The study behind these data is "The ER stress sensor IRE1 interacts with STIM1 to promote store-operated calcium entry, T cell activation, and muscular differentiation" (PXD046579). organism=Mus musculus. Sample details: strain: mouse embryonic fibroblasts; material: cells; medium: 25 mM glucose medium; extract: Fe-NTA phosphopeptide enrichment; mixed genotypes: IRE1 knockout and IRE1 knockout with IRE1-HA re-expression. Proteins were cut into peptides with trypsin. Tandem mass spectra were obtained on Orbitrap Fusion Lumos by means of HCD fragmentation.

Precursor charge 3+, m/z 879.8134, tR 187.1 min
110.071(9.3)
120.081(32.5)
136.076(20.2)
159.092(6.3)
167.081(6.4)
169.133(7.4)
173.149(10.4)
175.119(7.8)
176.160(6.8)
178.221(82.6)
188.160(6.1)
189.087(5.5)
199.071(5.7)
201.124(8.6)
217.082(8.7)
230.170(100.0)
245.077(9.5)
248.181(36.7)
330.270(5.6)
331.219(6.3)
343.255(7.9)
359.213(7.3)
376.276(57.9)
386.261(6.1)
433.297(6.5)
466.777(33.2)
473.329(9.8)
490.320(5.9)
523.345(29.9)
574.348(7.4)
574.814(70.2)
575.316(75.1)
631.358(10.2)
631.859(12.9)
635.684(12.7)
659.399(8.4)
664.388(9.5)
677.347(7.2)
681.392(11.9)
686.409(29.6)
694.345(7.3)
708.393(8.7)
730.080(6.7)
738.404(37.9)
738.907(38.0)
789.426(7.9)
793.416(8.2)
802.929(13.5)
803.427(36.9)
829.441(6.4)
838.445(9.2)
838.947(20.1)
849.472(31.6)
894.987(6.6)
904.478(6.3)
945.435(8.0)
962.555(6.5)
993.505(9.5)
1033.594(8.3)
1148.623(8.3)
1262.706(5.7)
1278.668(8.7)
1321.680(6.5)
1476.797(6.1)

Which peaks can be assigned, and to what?
376.276 y1 +K(+229.16) | 523.345 y2 +F | 686.409 y3 +Y | 849.472 y4 +Y | 962.555 y5 +I | 359.213 b1 +(+229.16)-E | 466.777 b4^2 +TK(+229.16)D | 1033.594 b5 +T | 1148.623 b6 +D | 574.814 b6^2 | 631.358 b7^2 +I | 738.404 b9^2 +VD | 802.929 b10^2 +E | 838.445 b11^2 +A | 894.987 b12^2 +I | 829.441 b11-H2O^2 | 331.219 a1 | 120.081 imm. F | 136.076 imm. Y | 230.170 tag ion | 575.316 b6^2 M+1 | 631.859 b7^2 M+1 | 738.907 b9^2 M+1

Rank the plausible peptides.
1. (+229.16)-ETK(+229.16)DTDIVDEAIYYFK(+229.16): very strong

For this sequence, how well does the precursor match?
-0.4 ppm, based on a calculated m/z of 879.8137.